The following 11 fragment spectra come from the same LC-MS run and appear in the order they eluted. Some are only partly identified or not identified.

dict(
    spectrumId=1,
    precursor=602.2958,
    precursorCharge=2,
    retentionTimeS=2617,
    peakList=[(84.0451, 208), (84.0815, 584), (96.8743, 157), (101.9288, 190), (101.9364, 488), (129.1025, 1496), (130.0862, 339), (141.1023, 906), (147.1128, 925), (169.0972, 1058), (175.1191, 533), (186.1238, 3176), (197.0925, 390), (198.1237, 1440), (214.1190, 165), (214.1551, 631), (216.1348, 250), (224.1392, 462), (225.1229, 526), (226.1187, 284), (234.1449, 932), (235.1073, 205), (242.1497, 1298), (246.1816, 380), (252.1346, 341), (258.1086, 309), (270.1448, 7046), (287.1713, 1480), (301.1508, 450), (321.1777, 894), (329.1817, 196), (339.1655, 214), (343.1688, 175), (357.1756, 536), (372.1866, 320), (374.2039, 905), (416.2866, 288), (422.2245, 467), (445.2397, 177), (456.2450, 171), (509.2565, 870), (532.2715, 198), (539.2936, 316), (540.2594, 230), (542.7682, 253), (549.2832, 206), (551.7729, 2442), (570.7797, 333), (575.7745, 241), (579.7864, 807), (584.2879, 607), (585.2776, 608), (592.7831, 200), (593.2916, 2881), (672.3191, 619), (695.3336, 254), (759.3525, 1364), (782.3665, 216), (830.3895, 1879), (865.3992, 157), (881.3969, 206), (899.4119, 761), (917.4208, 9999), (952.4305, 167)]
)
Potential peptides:
  TK(cam)SASYSTSSK [75%]
Peaks accounted for: imm(K-NH3) = 84.0815 | y(1)-H2O = 129.1025 | y(1)-NH3 = 130.0862 | y(1) = 147.1128 | y(2)-H2O = 216.1348 | y(2) = 234.1449 | b(2)-NH3 = 270.1448 | b(2) = 287.1713 | y(3) = 321.1777 | b(6)-H2O++ = 339.1655 | b(3)-NH3 = 357.1756 | b(3) = 374.2039 | y(4) = 422.2245 | b(4) = 445.2397 | y(5) = 509.2565 | b(5) = 532.2715 | y(10)-H2O++ = 542.7682 | y(10)++ = 551.7729 | p-H2O++ = 593.2916 | y(6) = 672.3191 | b(6) = 695.3336 | y(7) = 759.3525 | b(7) = 782.3665 | y(8) = 830.3895 | b(8)-H2O = 865.3992 | y(9)-H2O = 899.4119 | y(9) = 917.4208 | b(9)-H2O = 952.4305

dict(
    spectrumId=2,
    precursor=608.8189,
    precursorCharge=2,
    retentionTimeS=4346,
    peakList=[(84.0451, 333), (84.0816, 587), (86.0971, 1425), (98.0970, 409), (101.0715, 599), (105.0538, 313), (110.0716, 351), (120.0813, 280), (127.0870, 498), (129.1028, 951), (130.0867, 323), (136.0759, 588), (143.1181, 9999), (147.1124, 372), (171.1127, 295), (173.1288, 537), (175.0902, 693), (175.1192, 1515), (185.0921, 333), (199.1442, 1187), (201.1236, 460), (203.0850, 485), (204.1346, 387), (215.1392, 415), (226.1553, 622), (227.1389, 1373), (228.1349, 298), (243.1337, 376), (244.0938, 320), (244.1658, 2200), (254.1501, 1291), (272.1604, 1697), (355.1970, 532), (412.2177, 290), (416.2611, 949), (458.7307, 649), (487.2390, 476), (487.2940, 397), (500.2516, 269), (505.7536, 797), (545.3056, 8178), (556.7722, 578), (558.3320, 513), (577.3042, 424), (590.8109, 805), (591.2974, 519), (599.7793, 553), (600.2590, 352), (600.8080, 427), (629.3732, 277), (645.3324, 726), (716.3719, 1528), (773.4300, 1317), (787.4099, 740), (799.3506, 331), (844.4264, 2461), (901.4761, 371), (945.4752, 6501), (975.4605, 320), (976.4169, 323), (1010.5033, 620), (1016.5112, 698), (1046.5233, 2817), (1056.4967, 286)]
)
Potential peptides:
  (cam)-ITTGAANDLQR [85%]
Mods: carbamidomethylation on the N-terminus | Precursor error: +2.0 ppm | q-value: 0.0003 | Residues the ladder does not order: N7-D8, L9-Q10
Peaks accounted for: imm(Q-NH3) = 84.0451 | imm(L/I) = 86.0971 | imm(Q) = 101.0715 | a(1) = 143.1181 | b(1) = 171.1127 | y(1) = 175.1192 | a(2) = 244.1658 | b(2)-H2O = 254.1501 | b(2) = 272.1604 | b(3)-H2O = 355.1970 | b(4)-H2O = 412.2177 | y(3) = 416.2611 | y(5) = 645.3324 | y(6) = 716.3719 | y(7) = 787.4099 | y(8) = 844.4264 | y(9) = 945.4752 | y(10) = 1046.5233

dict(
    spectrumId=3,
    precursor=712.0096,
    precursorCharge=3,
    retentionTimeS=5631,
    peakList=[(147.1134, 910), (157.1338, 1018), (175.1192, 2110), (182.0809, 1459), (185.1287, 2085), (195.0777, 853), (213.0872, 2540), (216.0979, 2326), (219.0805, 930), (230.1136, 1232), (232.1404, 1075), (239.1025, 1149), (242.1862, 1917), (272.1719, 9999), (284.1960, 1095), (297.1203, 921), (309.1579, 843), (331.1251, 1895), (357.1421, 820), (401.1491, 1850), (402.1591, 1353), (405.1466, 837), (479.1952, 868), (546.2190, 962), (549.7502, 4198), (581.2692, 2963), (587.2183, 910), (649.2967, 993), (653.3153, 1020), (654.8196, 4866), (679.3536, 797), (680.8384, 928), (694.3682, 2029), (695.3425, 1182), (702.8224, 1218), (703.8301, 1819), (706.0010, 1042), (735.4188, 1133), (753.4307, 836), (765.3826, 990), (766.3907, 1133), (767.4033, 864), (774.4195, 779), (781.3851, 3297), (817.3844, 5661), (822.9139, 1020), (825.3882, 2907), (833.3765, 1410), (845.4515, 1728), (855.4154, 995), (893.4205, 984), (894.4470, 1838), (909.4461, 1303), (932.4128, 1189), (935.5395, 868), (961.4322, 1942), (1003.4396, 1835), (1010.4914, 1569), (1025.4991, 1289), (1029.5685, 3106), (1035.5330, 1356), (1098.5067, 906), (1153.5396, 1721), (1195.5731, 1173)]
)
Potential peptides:
  YRGVAYDPIHQDQEATGGR with an M+1 precursor [90%]
Mods: none | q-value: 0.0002 | Residues the ladder does not order: Y1-D7, P8-I9, D12-G17
Peaks accounted for: y(1) = 175.1192 | int TGG = 216.0979 | int ATG = 230.1136 | y(2) = 232.1404 | y(10)++ = 549.7502 | y(12)++ = 654.8196 | p-NH3+++ = 706.0010 | b(7) = 825.3882 | y(8) = 833.3765 | y(9) = 961.4322 | b(9) = 1035.5330 | y(10) = 1098.5067

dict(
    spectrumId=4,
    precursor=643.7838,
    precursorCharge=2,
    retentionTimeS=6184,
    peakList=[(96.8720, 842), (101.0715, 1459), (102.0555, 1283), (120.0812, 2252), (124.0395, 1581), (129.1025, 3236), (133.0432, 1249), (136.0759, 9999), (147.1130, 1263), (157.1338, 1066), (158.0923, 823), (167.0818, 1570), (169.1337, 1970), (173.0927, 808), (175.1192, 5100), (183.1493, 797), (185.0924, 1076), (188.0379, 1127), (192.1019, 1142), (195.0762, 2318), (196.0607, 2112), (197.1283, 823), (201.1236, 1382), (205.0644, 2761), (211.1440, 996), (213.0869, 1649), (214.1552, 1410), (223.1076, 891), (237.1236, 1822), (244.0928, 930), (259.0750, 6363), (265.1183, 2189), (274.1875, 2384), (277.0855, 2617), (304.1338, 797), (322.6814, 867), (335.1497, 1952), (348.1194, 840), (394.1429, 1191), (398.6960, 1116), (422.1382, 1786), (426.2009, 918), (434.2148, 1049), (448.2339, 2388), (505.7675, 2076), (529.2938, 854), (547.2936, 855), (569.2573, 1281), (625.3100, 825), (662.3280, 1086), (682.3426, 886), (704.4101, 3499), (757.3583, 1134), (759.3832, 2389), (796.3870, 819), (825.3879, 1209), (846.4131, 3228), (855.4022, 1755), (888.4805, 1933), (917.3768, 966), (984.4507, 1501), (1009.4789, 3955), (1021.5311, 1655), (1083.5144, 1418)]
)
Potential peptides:
  EM(ox)YSDPVLC(cam)R with an M+1 precursor [99%]
Mods: oxidation on M2 and carbamidomethylation on C9 | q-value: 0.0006 | Residues the ladder does not order: E1-M2, P6-V7
Peaks accounted for: a(1) = 102.0555 | imm(C(cam)) = 133.0432 | imm(Y) = 136.0759 | y(1)-NH3 = 158.0923 | y(1) = 175.1192 | b(2)-CH4SO = 213.0869 | b(2)-H2O = 259.0750 | b(2) = 277.0855 | y(5)++ = 322.6814 | y(2) = 335.1497 | b(3)-H2O = 422.1382 | y(3) = 448.2339 | y(4)-H2O = 529.2938 | y(6) = 759.3832 | y(7) = 846.4131 | y(8) = 1009.4789

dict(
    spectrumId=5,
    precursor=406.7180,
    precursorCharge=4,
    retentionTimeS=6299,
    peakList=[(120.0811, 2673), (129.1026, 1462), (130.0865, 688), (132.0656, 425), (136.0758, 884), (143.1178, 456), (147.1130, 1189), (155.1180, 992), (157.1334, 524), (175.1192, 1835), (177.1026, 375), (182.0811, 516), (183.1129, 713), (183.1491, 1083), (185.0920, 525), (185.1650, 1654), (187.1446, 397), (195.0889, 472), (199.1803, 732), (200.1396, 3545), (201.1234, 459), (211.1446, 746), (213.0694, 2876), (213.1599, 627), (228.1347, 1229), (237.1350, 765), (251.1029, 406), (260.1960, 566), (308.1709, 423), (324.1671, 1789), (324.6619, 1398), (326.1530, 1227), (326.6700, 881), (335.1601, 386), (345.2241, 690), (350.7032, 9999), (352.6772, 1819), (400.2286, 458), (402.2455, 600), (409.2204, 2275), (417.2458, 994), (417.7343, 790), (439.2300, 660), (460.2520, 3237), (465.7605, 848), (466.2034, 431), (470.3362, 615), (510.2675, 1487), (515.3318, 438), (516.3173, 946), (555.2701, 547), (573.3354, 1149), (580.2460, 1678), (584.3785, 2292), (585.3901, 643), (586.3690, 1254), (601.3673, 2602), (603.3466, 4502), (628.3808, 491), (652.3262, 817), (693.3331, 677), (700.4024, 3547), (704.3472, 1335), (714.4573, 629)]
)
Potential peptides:
  VHGN(deam)GNLLIGHAYTR with an M+1 precursor [85%]
Mods: deamidation on N4 | Residues the ladder does not order: V1-H2, G3-G5, Y13-T14
Peaks accounted for: imm(Y) = 136.0758 | y(1) = 175.1192 | b(2) = 237.1350 | int IGH = 308.1709 | y(5)++ = 324.1671 | y(6)++ = 352.6772 | y(7)++ = 409.2204 | y(3) = 439.2300 | b(9)++ = 460.2520 | y(8)++ = 465.7605 | b(5) = 466.2034 | y(4) = 510.2675 | b(6) = 580.2460 | b(7) = 693.3331 | y(6) = 704.3472

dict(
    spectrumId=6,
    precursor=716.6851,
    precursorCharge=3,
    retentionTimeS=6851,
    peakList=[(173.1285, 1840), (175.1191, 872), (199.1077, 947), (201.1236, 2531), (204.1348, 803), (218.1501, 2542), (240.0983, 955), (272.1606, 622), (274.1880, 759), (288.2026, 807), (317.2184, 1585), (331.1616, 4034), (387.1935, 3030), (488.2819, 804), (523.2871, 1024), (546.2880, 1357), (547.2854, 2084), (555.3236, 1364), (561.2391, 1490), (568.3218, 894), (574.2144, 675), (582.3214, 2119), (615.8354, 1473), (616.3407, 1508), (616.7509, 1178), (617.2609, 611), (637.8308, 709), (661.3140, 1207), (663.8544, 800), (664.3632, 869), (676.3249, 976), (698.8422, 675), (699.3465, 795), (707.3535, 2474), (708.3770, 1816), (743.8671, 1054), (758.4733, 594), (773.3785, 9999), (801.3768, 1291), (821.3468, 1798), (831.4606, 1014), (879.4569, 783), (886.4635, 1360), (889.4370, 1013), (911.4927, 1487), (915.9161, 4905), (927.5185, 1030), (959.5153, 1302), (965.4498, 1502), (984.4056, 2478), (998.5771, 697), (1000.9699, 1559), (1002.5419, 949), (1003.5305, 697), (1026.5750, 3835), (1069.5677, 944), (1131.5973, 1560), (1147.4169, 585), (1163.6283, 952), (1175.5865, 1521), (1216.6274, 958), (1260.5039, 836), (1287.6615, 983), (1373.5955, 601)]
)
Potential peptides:
  GGFIERPVAVHYC(cam)N(deam)GGDVAK with an M+1 precursor [85%]
Mods: carbamidomethylation on C13 and deamidation on N14 | Residues the ladder does not order: G1-V10, G15-D17
Peaks accounted for: y(2)-NH3 = 201.1236 | y(2) = 218.1501 | y(3) = 317.2184 | y(7)++ = 331.1616 | y(6) = 546.2880 | y(10)++ = 561.2391 | b(11)++ = 582.3214 | y(7) = 661.3140 | b(12)++ = 663.8544 | b(13)++ = 743.8671 | b(14)++ = 801.3768 | y(8) = 821.3468 | b(17)++ = 915.9161 | b(18)++ = 965.4498 | y(9) = 984.4056 | a(10) = 998.5771 | b(19)++ = 1000.9699 | b(10) = 1026.5750 | b(11) = 1163.6283

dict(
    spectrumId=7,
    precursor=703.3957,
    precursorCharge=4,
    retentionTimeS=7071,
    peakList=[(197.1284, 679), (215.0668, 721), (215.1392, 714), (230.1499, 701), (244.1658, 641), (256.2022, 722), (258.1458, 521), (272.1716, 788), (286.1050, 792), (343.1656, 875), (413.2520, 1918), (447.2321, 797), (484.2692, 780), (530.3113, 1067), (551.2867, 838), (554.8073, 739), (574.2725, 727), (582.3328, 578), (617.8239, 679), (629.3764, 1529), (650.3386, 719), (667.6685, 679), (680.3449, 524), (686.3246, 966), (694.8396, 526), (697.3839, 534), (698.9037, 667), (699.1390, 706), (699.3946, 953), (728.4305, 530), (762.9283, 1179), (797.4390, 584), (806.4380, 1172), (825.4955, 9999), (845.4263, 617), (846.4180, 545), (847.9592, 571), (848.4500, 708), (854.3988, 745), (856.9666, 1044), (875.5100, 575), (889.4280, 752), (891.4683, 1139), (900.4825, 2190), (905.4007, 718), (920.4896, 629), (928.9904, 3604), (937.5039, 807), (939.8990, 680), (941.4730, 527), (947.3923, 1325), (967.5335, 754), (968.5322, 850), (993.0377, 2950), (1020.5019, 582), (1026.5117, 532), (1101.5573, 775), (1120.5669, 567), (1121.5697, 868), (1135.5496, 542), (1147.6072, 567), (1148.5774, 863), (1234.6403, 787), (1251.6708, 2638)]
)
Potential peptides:
  RLLVERPEDTTTLSTSGKPVVAVGQR with an M+1 precursor [90%]
Mods: none | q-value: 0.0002 | Residues the ladder does not order: R1-D9, T10-L13, A22-R26
Peaks accounted for: int PV = 197.1284 | int TL = 215.1392 | y(8)++ = 413.2520 | y(5) = 530.3113 | b(9)++ = 554.8073 | y(6) = 629.3764 | b(12)-H2O++ = 697.3839 | y(7) = 728.4305 | b(13)++ = 762.9283 | b(14)-H2O++ = 797.4390 | b(14)++ = 806.4380 | y(8) = 825.4955 | b(15)-H2O++ = 847.9592 | b(15)-NH3++ = 848.4500 | b(15)++ = 856.9666 | b(16)-H2O++ = 891.4683 | b(16)++ = 900.4825 | b(17)-NH3++ = 920.4896 | b(17)++ = 928.9904 | b(18)++ = 993.0377

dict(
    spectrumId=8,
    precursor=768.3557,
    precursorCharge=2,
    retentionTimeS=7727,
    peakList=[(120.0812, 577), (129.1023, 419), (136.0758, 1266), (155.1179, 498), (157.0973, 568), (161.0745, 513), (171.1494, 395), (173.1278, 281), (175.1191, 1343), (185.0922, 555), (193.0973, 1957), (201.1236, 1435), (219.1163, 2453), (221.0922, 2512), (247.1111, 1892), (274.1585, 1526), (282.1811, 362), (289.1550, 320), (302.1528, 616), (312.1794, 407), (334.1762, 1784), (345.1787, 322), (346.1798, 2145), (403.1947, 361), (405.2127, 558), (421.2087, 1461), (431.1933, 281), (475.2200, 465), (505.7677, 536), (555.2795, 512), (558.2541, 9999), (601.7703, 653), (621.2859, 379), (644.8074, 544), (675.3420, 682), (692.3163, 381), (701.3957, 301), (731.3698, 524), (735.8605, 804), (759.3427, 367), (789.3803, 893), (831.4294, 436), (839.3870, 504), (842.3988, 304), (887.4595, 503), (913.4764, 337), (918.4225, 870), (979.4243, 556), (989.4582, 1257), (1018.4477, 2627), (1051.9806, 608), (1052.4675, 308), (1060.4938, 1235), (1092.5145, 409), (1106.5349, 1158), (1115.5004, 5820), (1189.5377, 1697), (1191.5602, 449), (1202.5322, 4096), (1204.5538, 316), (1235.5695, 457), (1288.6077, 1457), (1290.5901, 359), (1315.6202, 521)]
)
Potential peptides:
  GYISP(ox)YFATDTER [30%]
Peaks accounted for: imm(F) = 120.0812 | imm(Y) = 136.0758 | int IS-CO = 173.1278 | y(1) = 175.1191 | a(2) = 193.0973 | int IS = 201.1236 | b(2) = 221.0922 | b(3) = 334.1762 | b(4)-H2O = 403.1947 | y(3) = 405.2127 | b(4) = 421.2087 | y(9)++ = 558.2541 | y(10)++ = 601.7703 | y(5) = 621.2859 | y(6) = 692.3163 | p-H2O++ = 759.3427 | y(7) = 839.3870 | y(9) = 1115.5004 | y(10) = 1202.5322 | y(11) = 1315.6202

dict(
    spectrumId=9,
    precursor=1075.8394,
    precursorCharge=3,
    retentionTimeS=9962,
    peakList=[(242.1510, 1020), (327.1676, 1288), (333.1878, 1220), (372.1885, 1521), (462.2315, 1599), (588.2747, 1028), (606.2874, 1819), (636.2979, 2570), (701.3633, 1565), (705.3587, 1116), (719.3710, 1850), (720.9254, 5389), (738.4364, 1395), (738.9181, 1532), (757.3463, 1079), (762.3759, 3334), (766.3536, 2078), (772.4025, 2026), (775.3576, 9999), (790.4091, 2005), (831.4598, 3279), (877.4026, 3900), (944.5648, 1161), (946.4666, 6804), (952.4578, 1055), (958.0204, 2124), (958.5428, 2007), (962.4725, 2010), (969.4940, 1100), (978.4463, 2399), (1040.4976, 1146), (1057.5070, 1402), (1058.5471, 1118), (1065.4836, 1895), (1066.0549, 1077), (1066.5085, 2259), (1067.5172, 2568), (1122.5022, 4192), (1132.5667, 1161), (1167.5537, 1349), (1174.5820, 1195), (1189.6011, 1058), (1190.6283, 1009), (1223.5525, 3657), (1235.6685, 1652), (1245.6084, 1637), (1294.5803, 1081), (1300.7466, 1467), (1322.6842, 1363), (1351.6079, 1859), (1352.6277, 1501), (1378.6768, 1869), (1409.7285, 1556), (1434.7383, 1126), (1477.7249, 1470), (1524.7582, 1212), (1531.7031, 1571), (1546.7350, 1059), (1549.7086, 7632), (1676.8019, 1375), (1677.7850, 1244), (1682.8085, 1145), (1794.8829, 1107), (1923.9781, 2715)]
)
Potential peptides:
  TAQAYALANGLGIQDGMPTGATGSTN(deam)GGSVEASR with an M+1 precursor [90%]
Mods: deamidation on N26 | Residues the ladder does not order: T1-A4, Y5-A6, N9-M17, P18-T19, G28-V30, A32-R34
Peaks accounted for: int IQ = 242.1510 | int PTGA = 327.1676 | y(3) = 333.1878 | b(4) = 372.1885 | y(4) = 462.2315 | b(6)-H2O = 588.2747 | b(6) = 606.2874 | b(7)-H2O = 701.3633 | y(7) = 705.3587 | b(7) = 719.3710 | y(8) = 762.3759 | y(17)-H2O++ = 766.3536 | b(8)-H2O = 772.4025 | y(17)++ = 775.3576 | b(8) = 790.4091 | y(9) = 877.4026 | y(10) = 978.4463 | y(11) = 1065.4836 | y(12) = 1122.5022 | y(13) = 1223.5525 | y(14) = 1294.5803 | y(15) = 1351.6079 | y(17)-H2O = 1531.7031 | y(17) = 1549.7086

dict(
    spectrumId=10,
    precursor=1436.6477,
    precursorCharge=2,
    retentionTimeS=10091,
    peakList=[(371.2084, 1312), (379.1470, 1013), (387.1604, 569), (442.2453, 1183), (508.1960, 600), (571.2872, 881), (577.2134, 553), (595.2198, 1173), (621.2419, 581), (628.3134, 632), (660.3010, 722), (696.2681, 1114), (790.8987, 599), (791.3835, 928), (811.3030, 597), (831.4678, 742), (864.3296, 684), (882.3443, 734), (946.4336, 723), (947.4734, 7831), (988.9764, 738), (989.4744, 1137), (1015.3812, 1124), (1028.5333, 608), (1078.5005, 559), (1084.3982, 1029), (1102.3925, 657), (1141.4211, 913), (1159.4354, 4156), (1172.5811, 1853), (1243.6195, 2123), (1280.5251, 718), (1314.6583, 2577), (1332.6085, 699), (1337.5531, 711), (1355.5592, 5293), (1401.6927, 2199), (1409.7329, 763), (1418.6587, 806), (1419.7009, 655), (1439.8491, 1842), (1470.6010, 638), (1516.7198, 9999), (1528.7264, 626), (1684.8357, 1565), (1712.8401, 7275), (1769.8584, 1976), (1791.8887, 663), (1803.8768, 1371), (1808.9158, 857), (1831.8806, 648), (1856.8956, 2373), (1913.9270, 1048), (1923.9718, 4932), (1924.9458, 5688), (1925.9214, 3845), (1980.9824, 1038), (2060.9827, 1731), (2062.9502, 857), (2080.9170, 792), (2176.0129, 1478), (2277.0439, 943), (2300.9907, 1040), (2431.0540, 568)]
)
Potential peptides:
  ALWAEGYRPGAAASDPVGSGFDTSETSDG with an M+1 precursor [99%]
Mods: none | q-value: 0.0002 | Residues the ladder does not order: A1-W3, P9-A11, P16-V17, S24-E25, T26-G29
Peaks accounted for: b(3) = 371.2084 | y(4) = 379.1470 | b(4) = 442.2453 | b(5) = 571.2872 | y(6)-H2O = 577.2134 | y(6) = 595.2198 | b(6) = 628.3134 | y(7) = 696.2681 | y(8) = 811.3030 | b(8) = 947.4734 | y(10) = 1015.3812 | y(11)-H2O = 1084.3982 | y(12)-H2O = 1141.4211 | y(12) = 1159.4354 | b(11) = 1172.5811 | b(12) = 1243.6195 | b(13) = 1314.6583 | b(27)-NH3++ = 1332.6085 | y(14)-H2O = 1337.5531 | y(14) = 1355.5592 | b(14) = 1401.6927 | y(15) = 1470.6010 | b(15) = 1516.7198 | a(17) = 1684.8357 | b(17) = 1712.8401 | b(18) = 1769.8584 | b(19) = 1856.8956 | b(20) = 1913.9270 | b(21) = 2060.9827 | y(22) = 2080.9170 | b(22) = 2176.0129 | b(23) = 2277.0439 | y(24) = 2300.9907

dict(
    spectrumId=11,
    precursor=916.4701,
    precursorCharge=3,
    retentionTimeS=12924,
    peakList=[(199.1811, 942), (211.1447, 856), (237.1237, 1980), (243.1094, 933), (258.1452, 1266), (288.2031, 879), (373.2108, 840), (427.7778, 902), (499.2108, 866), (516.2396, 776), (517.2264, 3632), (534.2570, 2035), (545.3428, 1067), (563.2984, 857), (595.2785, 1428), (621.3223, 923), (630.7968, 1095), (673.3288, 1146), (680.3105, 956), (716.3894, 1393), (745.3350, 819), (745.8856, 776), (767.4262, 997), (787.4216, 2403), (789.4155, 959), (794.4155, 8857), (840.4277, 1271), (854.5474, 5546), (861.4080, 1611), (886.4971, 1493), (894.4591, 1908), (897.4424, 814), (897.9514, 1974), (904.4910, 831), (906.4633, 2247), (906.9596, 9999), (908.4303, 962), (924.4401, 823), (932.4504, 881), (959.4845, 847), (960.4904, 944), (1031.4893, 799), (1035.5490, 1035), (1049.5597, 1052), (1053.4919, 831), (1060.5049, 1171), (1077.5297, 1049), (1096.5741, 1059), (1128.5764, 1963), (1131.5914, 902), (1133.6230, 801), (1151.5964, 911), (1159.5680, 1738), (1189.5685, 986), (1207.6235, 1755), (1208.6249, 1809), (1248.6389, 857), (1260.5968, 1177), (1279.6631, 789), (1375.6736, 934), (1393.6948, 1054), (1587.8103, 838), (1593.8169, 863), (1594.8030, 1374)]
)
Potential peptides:
  FSTDQPLGLAEPPC(cam)DTYPLVLTVGR with an M+1 precursor [90%]
Mods: carbamidomethylation on C14 | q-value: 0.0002 | Residues the ladder does not order: F1-L9, A10-E11, P13-Y17, P18-V20, L21-R25
Peaks accounted for: int TVG = 258.1452 | y(8)++ = 427.7778 | y(5) = 545.3428 | y(13)++ = 745.8856 | y(14)++ = 794.4155 | y(8) = 854.5474 | y(16)++ = 894.4591 | b(9) = 959.4845 | b(9) isotope = 960.4904 | b(11) = 1159.5680 | y(14) = 1587.8103

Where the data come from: Conditions of this sample: organism: Synechococcus; treatment: cyanophage infection. Proteins were digested with trypsin. Which instrument and fragmentation? Q Exactive and HCD.